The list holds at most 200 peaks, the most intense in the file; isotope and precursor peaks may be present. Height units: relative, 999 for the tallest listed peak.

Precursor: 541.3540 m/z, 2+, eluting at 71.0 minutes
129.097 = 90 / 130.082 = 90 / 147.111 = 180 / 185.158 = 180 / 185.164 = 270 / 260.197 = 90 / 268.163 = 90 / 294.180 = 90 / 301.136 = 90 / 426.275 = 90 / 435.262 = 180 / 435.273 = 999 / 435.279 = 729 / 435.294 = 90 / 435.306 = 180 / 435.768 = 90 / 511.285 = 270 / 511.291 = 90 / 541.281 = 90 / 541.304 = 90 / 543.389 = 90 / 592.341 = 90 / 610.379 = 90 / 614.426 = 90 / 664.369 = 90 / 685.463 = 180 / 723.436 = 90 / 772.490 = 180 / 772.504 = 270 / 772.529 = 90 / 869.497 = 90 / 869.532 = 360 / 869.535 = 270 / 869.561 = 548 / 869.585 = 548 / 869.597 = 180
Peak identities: 147.111 y1 +K; 260.197 y2 +I; 543.389 y5 +ALV; 614.426 y6 +A; 685.463 y7 +A; 772.490 y8 +S; 869.535 y9 +P; 435.279 y9++; 723.436 b8; 426.275 y9-H2O++; 592.341 b7-H2O; 185.164 a2; 511.285 internal-PSAAAL
Call: VIPSAAALVIK (high, 99%)
Mods: none
Elemental formula: C51H92N12O13
Calculated monoisotopic mass: 1080.6907 Da
Precursor error: +2.6 ppm
Cleavages seen: 8 of 10
Precursor neutral mass: 1080.693 Da
Order taken from the database: V1-I2, A7-L8

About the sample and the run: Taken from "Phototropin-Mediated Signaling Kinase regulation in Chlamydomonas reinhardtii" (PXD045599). The origin of the sample is Chlamydomonas reinhardtii. Enzyme: trypsin. Run on TripleTOF 5600.